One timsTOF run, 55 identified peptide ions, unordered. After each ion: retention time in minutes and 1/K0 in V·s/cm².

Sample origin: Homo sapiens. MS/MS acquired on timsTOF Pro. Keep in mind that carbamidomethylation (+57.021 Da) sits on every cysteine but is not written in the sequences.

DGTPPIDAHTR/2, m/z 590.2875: 23.5 min, 1/K0 0.900
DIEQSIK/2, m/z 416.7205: 28.0 min, 1/K0 0.776
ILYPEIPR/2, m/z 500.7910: 55.0 min, 1/K0 0.869
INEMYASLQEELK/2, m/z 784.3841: 64.7 min, 1/K0 1.081
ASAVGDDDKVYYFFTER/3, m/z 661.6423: 66.4 min, 1/K0 0.895
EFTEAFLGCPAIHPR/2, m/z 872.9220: 61.7 min, 1/K0 1.145
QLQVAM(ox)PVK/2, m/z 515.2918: 57.4 min, 1/K0 0.868
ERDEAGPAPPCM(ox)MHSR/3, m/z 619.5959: 20.7 min, 1/K0 0.835
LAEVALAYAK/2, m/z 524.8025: 48.9 min, 1/K0 0.887
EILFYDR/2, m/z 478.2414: 51.6 min, 1/K0 0.831
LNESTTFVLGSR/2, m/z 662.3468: 50.8 min, 1/K0 0.953
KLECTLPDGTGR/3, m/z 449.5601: 29.7 min, 1/K0 0.809
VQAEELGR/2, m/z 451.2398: 22.2 min, 1/K0 0.798
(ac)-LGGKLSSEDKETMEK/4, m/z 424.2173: 22.1 min, 1/K0 0.755
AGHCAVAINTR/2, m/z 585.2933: 18.2 min, 1/K0 0.888
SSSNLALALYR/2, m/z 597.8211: 55.0 min, 1/K0 0.915
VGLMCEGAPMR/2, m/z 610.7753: 44.5 min, 1/K0 0.906
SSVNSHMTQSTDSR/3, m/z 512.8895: 14.4 min, 1/K0 0.781
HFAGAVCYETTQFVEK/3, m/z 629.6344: 50.5 min, 1/K0 0.930
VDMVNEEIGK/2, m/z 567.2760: 39.4 min, 1/K0 0.892
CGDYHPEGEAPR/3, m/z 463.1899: 19.6 min, 1/K0 0.850
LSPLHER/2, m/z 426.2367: 16.3 min, 1/K0 0.799
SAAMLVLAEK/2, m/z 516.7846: 49.8 min, 1/K0 0.859
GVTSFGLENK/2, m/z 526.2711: 40.4 min, 1/K0 0.852
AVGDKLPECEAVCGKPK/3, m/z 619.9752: 31.0 min, 1/K0 0.907
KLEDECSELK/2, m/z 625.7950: 24.0 min, 1/K0 0.953
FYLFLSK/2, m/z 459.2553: 68.9 min, 1/K0 0.815
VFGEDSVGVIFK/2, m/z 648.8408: 71.2 min, 1/K0 0.951
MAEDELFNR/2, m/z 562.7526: 45.3 min, 1/K0 0.887
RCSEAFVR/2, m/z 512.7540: 15.1 min, 1/K0 0.855
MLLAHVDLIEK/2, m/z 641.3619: 59.0 min, 1/K0 0.985
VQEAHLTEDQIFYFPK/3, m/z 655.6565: 66.9 min, 1/K0 0.935
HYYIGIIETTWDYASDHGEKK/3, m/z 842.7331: 67.4 min, 1/K0 1.059
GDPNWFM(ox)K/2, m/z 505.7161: 41.0 min, 1/K0 0.811
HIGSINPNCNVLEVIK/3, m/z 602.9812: 61.0 min, 1/K0 0.807
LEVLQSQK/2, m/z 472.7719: 29.2 min, 1/K0 0.843
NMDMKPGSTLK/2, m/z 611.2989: 27.2 min, 1/K0 0.945
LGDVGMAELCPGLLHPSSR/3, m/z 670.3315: 67.6 min, 1/K0 0.930
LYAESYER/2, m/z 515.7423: 28.2 min, 1/K0 0.876
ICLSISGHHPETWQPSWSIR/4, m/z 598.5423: 64.8 min, 1/K0 0.907
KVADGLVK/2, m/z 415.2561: 16.5 min, 1/K0 0.798
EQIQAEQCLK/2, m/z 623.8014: 30.2 min, 1/K0 0.917
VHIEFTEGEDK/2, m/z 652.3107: 35.5 min, 1/K0 0.970
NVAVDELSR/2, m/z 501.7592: 34.8 min, 1/K0 0.840
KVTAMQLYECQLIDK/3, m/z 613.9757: 57.1 min, 1/K0 0.847
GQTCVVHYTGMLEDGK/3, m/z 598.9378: 44.7 min, 1/K0 0.825
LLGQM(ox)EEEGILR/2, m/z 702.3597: 52.7 min, 1/K0 0.984
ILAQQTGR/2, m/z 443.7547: 16.8 min, 1/K0 0.772
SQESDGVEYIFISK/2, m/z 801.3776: 65.1 min, 1/K0 1.032
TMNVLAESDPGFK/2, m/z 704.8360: 55.5 min, 1/K0 0.981
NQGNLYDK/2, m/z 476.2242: 13.3 min, 1/K0 0.815
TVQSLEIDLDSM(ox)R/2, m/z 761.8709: 56.7 min, 1/K0 1.026
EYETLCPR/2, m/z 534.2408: 30.9 min, 1/K0 0.867
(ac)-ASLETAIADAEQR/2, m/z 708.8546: 54.7 min, 1/K0 1.056
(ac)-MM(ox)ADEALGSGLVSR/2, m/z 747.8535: 40.6 min, 1/K0 1.006